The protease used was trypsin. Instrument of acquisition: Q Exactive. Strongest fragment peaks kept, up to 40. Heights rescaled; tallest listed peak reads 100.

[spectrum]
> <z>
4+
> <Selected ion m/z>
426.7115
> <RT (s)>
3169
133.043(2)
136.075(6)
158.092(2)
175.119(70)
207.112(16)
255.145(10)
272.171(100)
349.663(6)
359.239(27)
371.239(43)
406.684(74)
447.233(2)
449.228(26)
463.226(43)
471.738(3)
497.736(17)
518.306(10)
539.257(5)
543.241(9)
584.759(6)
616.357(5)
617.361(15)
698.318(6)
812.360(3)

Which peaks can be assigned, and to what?
175.119 [y(1) +R]; 272.171 [y(2) +P]; 371.239 [y(3) +V]; 518.306 [y(4) +F]; 698.318 [b(5)]; 349.663 [b(5)^2]; 812.360 [b(6) +N]; 406.684 [b(6)^2]; 463.226 [b(7)^2 +I]; 543.241 [b(8)^2 +C(+57.02)]; 158.092 [y(1)-NH3]; 255.145 [y(2)-NH3]; 584.759 [b(9)-H2O^2]; 133.043 [imm C(cam)]

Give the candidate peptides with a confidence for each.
{"FC(+57.02)RPHNIC(+57.02)TFVPR": "99%"}

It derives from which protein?
Myeloblastin (PRTN3, P24158), residues 181 to 193.

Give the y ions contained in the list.
y1, y2, y3 and y4.

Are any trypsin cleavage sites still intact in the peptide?
The peptide contains none.

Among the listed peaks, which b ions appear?
b5, b6, b7 and b8.